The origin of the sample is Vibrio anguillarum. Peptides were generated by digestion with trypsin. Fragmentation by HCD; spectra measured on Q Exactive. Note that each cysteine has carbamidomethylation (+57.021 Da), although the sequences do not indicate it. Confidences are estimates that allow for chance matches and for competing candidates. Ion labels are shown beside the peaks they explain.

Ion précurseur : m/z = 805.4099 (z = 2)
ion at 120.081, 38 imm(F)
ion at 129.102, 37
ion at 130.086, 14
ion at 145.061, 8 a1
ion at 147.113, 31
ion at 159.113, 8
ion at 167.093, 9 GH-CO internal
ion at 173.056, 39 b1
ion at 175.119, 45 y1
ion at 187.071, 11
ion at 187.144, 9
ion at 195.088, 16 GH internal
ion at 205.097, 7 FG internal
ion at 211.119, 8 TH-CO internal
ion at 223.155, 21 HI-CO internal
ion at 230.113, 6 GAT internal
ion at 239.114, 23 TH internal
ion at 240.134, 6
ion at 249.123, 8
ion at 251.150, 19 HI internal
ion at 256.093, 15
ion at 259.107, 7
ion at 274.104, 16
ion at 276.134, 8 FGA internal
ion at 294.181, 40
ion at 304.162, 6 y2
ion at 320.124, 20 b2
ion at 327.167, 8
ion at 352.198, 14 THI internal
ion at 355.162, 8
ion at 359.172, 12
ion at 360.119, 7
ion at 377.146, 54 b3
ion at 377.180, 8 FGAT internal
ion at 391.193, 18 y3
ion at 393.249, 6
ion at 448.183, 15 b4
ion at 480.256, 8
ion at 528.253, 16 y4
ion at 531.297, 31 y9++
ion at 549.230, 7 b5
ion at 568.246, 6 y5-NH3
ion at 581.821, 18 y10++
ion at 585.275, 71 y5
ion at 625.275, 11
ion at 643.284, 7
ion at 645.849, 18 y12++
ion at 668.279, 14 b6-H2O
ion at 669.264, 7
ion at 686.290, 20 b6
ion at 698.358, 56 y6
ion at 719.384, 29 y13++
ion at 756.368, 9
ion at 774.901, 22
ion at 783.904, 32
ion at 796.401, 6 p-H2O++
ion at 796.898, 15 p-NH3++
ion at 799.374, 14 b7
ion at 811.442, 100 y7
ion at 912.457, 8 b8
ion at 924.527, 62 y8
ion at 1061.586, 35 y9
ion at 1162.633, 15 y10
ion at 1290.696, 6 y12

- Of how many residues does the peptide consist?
  It contains 14 residues.

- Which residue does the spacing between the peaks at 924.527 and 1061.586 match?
  The step is 137.059; histidine (H) has residue mass 137.059 and matches it.

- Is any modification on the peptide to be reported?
  Affirmative: carbamylation on the N-terminus.

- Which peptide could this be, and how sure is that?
  [+43.0058]-EFGATHIIIGHSER (confidence 90%)

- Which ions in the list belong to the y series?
  y1, y2, y3, y4, y5, y6, y7, y8, y9, y10, y12 and y13.